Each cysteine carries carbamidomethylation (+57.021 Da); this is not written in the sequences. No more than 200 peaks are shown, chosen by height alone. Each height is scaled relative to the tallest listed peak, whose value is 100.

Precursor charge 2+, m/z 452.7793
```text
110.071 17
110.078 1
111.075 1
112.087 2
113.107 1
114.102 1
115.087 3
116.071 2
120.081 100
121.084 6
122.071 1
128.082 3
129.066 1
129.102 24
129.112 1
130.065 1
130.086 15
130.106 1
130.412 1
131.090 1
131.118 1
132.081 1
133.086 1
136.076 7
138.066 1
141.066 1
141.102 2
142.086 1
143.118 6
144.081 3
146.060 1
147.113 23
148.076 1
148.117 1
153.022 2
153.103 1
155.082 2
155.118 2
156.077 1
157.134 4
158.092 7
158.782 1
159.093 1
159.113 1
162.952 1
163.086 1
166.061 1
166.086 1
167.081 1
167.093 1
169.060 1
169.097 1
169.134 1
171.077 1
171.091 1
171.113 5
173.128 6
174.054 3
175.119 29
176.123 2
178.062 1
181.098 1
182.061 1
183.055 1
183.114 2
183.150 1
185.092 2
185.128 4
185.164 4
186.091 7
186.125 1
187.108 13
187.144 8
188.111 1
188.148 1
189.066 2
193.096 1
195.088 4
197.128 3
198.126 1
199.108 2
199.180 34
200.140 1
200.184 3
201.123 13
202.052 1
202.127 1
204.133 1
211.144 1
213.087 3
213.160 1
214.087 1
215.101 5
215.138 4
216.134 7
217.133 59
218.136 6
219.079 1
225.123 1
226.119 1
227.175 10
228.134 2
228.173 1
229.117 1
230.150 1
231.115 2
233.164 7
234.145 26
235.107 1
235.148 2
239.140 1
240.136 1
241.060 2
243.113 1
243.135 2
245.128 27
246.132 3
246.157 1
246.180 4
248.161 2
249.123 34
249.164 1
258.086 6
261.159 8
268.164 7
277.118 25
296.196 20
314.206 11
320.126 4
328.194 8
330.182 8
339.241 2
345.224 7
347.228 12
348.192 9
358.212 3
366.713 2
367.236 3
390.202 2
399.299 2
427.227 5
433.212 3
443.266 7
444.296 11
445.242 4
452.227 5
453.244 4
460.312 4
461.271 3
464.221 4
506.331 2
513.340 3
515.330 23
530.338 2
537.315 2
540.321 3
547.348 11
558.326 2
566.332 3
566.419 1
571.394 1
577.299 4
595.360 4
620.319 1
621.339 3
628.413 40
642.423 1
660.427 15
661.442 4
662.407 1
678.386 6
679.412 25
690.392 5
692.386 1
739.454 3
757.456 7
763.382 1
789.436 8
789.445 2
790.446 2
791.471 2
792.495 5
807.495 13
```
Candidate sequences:
- PFLSLISK (confident, 99%)
Modified residues: none; Error: +1.2 ppm; Explained intensity: 41%; Bond coverage: 7 of 7; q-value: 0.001; Observed mass: 903.544 Da
Ions assigned: y1 147.113 | y2 234.145 | y3 347.228 | y4 460.312 | y5 547.348 | y6 660.427 | y7 807.495 | b2 245.128 | b3 358.212 | b4 445.242 | b5 558.326 | y1-H2O 129.102 | y1-NH3 130.086 | y2-H2O 216.134 | y6-H2O 642.423 | b5-H2O 540.321 | a2 217.133 | int(LSL-H2O) 296.196 | int(LSL) 314.206 | int(FLS-H2O) 330.182 | int(FLS) 348.192 | Imm-F 120.081 | Imm-F M+1 121.084 | y1-NH3 M+1 131.090 | y1 M+1 148.117 | a2 M+1 218.136 | y2 M+1 235.148 | b2 M+1 246.132

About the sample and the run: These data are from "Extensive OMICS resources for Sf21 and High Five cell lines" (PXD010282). Species listed for the study: Spodoptera frugiperda and Trichoplusia ni. Recorded for this sample: strain: Sf21; material: cells; extract: tryptic peptides, high pH reversed-phase prefractionated; method: MaxQuant Andromeda peak list, HCD FTMS. Protein cleavage by trypsin. These are deconvoluted peaks, so an ion of higher charge, the precursor included, can appear at its 1+ m/z.